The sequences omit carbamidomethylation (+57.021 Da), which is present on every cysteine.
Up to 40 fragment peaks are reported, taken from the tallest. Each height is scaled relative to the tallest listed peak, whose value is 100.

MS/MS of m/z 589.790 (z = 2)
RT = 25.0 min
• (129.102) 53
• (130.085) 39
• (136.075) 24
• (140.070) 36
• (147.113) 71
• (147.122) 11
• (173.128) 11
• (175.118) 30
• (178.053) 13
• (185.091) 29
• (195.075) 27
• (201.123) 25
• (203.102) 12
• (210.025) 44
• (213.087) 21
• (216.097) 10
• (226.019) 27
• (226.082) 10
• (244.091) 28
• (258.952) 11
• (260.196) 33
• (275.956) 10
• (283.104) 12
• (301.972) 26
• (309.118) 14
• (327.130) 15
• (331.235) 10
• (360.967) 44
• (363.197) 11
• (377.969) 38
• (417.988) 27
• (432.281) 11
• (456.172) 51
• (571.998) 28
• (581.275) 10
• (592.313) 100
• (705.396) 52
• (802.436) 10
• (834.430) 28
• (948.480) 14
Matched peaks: 147.113 -> y1 +K, 260.196 -> y2 +I, 331.235 -> y3 +A, 432.281 -> y4 +T, 592.313 -> y5 +C, 705.396 -> y6 +L, 834.430 -> y7 +E, 948.480 -> y8 +N, 129.102 -> y1-H2O, 130.085 -> y1-NH3, 213.087 -> b2-H2O, 327.130 -> b3-H2O, 456.172 -> b4-H2O, 203.102 -> a2, 581.275 -> p-NH3²⁺, 216.097 -> int. TN, 226.082 -> int. NE-H2O, 244.091 -> int. NE
Interpretation: ETNELCTAIK (confidence 99%)
Elemental formula: C48H83N13O19S
Calculated monoisotopic mass: 1177.5649 Da
Matched intensity: 53%
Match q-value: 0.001
From protein: Pre-mRNA-processing factor 19 (prp19, Q7KWK5)

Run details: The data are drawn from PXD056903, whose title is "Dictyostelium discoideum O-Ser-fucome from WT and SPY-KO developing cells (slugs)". The sample comes from Dictyostelium discoideum. The sample: strain: AX3; genotype: wild type; treatment: immunoprecipitation with anti-O-Ser-fucose antibody; extract: anti-FOS immunoprecipitate. Peptides were generated by digestion with trypsin. Fragmentation by HCD; spectra measured on Q Exactive Plus.